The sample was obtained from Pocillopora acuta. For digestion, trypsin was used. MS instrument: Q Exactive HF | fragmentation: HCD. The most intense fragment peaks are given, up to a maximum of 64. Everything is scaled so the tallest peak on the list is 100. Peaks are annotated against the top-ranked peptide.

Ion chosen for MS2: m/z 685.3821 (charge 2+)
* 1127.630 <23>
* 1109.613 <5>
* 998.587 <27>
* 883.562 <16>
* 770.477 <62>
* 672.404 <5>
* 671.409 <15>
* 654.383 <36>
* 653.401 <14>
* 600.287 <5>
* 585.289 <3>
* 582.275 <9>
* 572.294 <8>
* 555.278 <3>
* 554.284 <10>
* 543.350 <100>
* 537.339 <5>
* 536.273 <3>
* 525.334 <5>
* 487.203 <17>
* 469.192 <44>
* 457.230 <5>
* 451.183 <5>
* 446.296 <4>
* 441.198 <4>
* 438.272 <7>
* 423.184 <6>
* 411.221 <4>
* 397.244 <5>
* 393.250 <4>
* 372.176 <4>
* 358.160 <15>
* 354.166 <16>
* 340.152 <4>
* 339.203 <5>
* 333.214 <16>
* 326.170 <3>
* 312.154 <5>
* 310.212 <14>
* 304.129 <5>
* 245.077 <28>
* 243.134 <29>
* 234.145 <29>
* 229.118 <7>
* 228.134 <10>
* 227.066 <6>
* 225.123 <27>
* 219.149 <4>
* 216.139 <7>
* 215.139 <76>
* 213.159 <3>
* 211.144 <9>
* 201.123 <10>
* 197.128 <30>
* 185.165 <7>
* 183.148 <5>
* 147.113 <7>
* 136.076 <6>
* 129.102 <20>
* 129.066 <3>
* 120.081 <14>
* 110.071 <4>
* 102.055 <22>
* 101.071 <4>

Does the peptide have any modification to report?
None.

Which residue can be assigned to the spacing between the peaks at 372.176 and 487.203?
Difference 115.027, in line with aspartate (D) (residue mass 115.027).

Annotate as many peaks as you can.
Imm-Q	101.07
a1+	102.06
y1-H2O+	129.10
y1+	147.11
internal PL-CO	183.15
internal IV-CO	185.17
internal DI-CO	201.12
internal PL	211.14
internal IV	213.16
a2+	215.14
b2-H2O+	225.12
internal ED-H2O	227.07
internal VQ	228.13
internal DI	229.12
y2+	234.15
b2+	243.13
internal ED	245.08
internal PLV	310.21
y3+	333.21
internal QPL	339.20
internal LED-H2O	340.15
b3-H2O+	354.17
internal LED	358.16
b3+	372.18
internal PLVS	397.24
internal IVQP	438.27
y4+	446.30
internal EDIV	457.23
b4-H2O+	469.19
b4+	487.20
y5-H2O+	525.33
y5+	543.35
a5+	572.29
b5-H2O+	582.28
b5+	600.29
y6-H2O+	653.40
y6-NH3+	654.38
y6+	671.41
y7+	770.48
y8+	883.56
y9+	998.59
y10-H2O+	1109.61
y10+	1127.63

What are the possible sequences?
{"ELEDIVQPLVSK": 0.99}

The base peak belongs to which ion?
The peak at m/z 543.350 is y5+: the last 5 residues (PLVSK), charge 1+.

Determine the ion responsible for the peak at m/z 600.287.
The ion at m/z 600.287 is b5+, corresponding to the first 5 residues (ELEDI), charge 1+.

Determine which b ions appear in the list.
b2, b3, b4 and b5.